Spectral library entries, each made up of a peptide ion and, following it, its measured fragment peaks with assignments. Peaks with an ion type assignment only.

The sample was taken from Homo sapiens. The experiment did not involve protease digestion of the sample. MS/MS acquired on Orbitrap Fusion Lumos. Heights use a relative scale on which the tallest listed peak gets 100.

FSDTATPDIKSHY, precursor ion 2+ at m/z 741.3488
120.08	11	F immonium
207.11	6	a2
319.14	5	y2
332.12	5	b3-H2O
350.13	5	b3
451.18	8	b4
480.74	5	y8^2+
504.21	5	b5-H2O
522.22	8	b5
534.27	7	y4
605.26	12	b6-H2O
623.26	5	b6
647.35	8	y5
667.81	8	y12^2+
678.35	7	int PDIKSH
732.84	10	p-NH3^2+
859.43	100	y7
942.46	8	y8-H2O
960.47	44	y8
1031.52	25	y9
1076.53	5	b10
1114.55	6	y10-H2O
1132.57	8	y10
1247.57	9	y11
1481.68	41	p
Probability: 0.99

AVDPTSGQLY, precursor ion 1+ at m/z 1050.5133
143.12	11	a2
171.11	38	b2
182.08	21	y1
273.12	66	int SGQ
286.14	59	b3
295.16	18	y2
296.12	29	int DPT-H2O
299.17	13	int GQL
314.13	39	int DPT
343.16	21	int PTSG
374.17	16	int TSGQ
386.20	30	int SGQL
401.17	14	int DPTS
405.21	18	y3-H2O
471.22	100	int PTSGQ
484.24	11	b5
549.27	9	y5-H2O
553.26	18	b6-H2O
567.28	13	y5
571.27	18	b6
584.30	53	int PTSGQL
628.29	24	b7
738.34	12	b8-H2O
748.35	14	y7-NH3
756.35	55	b8
765.38	50	y7
869.44	12	b9
Probability: 0.99

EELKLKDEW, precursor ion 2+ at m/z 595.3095
159.09	4	W immonium
205.10	9	y1
231.10	5	a2
241.08	4	b2-H2O
259.09	9	b2
316.13	5	y2-H2O
354.16	1	b3-H2O
372.18	2	b3
409.72	2	y6^2+
486.25	2	int LKDE
577.26	5	y4
672.33	1	y5-H2O
690.34	13	y5
723.44	2	b6-H2O
741.45	2	b6
800.43	1	y6-H2O
818.44	15	y6
838.47	7	b7-H2O
856.48	4	b7
913.51	1	y7-H2O
931.52	26	y7
957.53	2	a8
967.51	13	b8-H2O
985.52	15	b8
1042.55	5	y8-H2O
1060.56	4	y8
1189.60	100	p
Probability: 0.99